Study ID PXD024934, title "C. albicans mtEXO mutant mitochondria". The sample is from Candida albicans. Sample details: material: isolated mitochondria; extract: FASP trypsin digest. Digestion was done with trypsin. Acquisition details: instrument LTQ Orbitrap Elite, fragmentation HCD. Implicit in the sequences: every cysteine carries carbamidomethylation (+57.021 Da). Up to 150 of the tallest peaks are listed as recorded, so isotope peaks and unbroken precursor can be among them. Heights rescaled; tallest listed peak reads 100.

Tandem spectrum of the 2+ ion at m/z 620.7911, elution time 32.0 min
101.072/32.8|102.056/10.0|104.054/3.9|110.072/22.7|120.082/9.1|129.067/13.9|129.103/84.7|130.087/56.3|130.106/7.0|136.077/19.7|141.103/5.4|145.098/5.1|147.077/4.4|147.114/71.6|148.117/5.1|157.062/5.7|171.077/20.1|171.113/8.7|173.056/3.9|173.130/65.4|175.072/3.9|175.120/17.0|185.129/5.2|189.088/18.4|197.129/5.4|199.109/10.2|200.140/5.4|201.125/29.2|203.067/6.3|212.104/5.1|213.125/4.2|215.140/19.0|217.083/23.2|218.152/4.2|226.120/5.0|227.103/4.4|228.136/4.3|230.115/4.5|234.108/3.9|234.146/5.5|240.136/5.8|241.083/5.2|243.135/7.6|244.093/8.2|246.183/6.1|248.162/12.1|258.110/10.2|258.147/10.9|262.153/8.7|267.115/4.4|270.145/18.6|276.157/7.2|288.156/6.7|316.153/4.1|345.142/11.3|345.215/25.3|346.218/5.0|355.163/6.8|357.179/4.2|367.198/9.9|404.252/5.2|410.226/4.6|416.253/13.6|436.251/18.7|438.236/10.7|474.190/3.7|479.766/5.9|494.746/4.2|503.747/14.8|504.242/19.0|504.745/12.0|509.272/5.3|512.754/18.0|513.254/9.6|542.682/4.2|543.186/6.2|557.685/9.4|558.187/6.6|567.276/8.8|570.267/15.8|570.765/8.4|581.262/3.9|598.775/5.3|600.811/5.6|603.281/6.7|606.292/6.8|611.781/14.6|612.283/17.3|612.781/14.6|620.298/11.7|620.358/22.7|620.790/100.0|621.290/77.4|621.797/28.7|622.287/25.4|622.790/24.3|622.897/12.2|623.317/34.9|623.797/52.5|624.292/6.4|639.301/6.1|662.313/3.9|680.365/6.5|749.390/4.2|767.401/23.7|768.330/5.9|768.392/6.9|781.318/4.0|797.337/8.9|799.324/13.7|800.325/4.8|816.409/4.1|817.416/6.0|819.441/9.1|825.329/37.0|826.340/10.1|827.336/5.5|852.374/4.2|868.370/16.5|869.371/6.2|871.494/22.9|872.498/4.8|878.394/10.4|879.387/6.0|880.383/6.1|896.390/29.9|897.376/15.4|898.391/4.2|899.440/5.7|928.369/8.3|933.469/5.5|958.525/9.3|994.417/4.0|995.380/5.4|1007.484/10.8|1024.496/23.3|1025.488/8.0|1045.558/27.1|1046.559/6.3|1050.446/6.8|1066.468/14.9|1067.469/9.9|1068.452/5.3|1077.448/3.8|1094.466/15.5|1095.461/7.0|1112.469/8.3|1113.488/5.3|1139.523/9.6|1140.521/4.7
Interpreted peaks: 101.072 is Imm-Q, 102.056 is Imm-E, 129.103 is y1-H2O, 130.087 is y1-NH3, 130.106 is y1-H2O iso1, 147.114 is y1, 148.117 is y1 iso1, 189.088 is a2, 217.083 is b2, 248.162 is y2, 270.145 is APT internal, 345.142 is b3, 345.215 is y3, 346.218 is y3 iso1, 416.253 is y4, 474.190 is b4, 503.747 is y9-H2O++, 504.242 is y9-NH3++, 504.745 is y9-NH3++ iso1, 512.754 is y9++, 513.254 is y9++ iso1, 567.276 is y5, 570.267 is y10++, 570.765 is y10++ iso1, 611.781 is precursor-H2O++, 612.283 is precursor-NH3++, 612.781 is precursor-NH3++ iso1, 620.790 is precursor++, 621.290 is precursor++ iso1, 621.797 is precursor++ iso2, 680.365 is y6, 749.390 is y7-H2O, 767.401 is y7, 797.337 is a7, 825.329 is b7, 1024.496 is y9, 1066.468 is a10, 1067.469 is a10 iso1, 1077.448 is b10-NH3, 1094.466 is b10, 1095.461 is b10 iso1, 1139.523 is y10, 1140.521 is y10 iso1
Proposed sequence: TDQESIEAPTK plus a sodium ion in place of a proton (+21.982 Da), site not determined
How sure: probable
Protein's organism: Candida albicans